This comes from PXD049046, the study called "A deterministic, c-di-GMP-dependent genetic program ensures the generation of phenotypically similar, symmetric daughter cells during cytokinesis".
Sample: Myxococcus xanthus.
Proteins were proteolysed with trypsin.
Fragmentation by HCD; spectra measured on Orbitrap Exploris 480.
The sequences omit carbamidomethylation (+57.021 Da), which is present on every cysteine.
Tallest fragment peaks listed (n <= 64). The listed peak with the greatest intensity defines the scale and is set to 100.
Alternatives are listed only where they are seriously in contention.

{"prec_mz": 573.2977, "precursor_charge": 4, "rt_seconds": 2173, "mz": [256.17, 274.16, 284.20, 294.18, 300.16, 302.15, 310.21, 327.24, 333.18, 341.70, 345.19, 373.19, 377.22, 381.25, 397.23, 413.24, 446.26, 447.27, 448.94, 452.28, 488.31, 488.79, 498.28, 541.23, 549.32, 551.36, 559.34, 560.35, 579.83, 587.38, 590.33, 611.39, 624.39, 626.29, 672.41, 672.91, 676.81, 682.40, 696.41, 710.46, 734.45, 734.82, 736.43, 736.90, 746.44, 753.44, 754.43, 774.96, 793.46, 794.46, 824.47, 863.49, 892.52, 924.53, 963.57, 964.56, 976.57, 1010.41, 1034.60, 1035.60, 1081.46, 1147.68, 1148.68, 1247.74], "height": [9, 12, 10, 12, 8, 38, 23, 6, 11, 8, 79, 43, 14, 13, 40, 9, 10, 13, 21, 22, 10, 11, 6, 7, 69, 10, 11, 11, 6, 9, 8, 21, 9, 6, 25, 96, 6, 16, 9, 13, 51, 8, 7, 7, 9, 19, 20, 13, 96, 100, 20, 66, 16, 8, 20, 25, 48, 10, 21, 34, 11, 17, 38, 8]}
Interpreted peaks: {"y2": 294.18, "y5(2+)": 302.15, "y9(2+)": 541.23, "b7": 611.39, "y11(2+)": 626.29, "y12(2+)": 676.81, "b8": 710.46, "y8": 1010.41, "y9": 1081.46}
Peptide candidates:
- GKGVVVAVLDTGIAYEDHGDFK	fairly confident
PTMs: none; Formula: C103H160N26O33; Measured neutral mass: 2289.162 Da; Residues whose order the peaks leave open: G1-A7, L9-D10, G12-I13, Y15-D17, H18-D20, F21-K22
Probable second peptide in the scan: APGFPVLAAVPHIIEGK (3+, m/z 572.67): y3 333.18, b4 373.19, y4 446.26, y5 559.34, b7 682.40, y6 696.41, y7 793.46, b9 824.47, y8 892.52, y9 963.57, y10 1034.60, y11 1147.68